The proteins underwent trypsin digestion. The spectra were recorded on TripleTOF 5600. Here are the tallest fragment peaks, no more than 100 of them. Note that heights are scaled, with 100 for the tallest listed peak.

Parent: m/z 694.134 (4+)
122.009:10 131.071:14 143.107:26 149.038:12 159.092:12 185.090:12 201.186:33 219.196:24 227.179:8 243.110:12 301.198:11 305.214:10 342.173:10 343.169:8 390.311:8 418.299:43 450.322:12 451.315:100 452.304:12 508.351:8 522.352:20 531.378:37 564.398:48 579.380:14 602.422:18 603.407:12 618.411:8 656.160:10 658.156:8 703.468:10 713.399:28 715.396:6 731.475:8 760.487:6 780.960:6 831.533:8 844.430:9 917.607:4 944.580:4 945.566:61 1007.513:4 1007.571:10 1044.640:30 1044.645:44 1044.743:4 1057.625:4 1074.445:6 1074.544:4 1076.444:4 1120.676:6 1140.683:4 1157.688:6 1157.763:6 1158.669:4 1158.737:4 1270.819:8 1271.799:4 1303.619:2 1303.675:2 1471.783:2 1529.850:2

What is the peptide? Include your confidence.
[iTRAQ8plex]-ILATGANVILTTGGIDDMC[Methylthio]LK[iTRAQ8plex] 99%

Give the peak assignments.
243.11 internal-GAN | 305.21 cleaved tag | 418.30 b1 | 451.32 y1 | 531.38 b2 | 564.40 y2 | 602.42 b3 | 703.47 b4 | 713.40 y3 | 760.49 b5 | 831.53 b6 | 844.43 y4 | 945.57 b7 | 1007.51 y16^2 | 1044.64 b8 | 1140.68 b9-NH3 | 1270.82 b10